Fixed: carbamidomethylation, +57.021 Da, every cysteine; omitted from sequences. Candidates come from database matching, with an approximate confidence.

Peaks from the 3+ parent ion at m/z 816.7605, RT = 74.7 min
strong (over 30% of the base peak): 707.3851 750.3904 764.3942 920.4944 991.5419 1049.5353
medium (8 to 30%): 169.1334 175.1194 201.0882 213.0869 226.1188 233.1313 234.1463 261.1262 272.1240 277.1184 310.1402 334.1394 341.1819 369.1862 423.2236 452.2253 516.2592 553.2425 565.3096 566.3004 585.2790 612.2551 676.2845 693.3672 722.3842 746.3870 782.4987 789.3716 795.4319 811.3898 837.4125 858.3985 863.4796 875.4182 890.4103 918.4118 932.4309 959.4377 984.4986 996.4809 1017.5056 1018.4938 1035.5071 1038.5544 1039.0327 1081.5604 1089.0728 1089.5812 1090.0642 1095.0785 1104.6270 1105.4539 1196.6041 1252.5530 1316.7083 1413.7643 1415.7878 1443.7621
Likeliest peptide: AAEPDKPQPTPPDLPVSFLDVSK
Confidence: 0.90
Mods: none; Molecular formula: C111H174N26O36; Calculated monoisotopic mass: 2447.2584 Da; Explained intensity: 35%; Backbone bonds with an ion: 8 of 22; Protein: Serine racemase (Esi_0011_0179, D8LCR6); Organism: Ectocarpus siliculosus; Order taken from the database: A1-E3, P4-Q8, P9-T10, P12-D13, P15-V16, S17-V21, S22-K23
Annotated peaks: 234.15 = y2, 272.12 = b3, 310.14 = int(PPD), 341.18 = int(PDK), 423.22 = int(PPDL), 707.39 = y13^2+, 795.43 = y7, 837.41 = b8, 991.54 = y9, 1017.51 = b10-H2O, 1018.49 = b10-NH3, 1035.51 = b10, 1049.54 = b20-H2O^2+, 1089.07 = y20^2+, 1089.58 = y20^2+ isotope, 1104.63 = y10, 1316.71 = y12, 1413.76 = y13

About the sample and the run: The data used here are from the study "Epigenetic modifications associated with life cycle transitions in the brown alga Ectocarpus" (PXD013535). The sample under study is from Ectocarpus siliculosus. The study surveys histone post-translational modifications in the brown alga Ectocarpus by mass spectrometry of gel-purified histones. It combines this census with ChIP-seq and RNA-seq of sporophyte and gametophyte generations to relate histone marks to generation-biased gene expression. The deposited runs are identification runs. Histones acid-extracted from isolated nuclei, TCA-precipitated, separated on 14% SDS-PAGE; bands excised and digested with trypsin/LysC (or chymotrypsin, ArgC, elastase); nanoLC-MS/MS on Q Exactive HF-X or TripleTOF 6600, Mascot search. Enzymatic digestion was performed using trypsin. The instrument was Q Exactive HF-X, and the fragmentation method was HCD.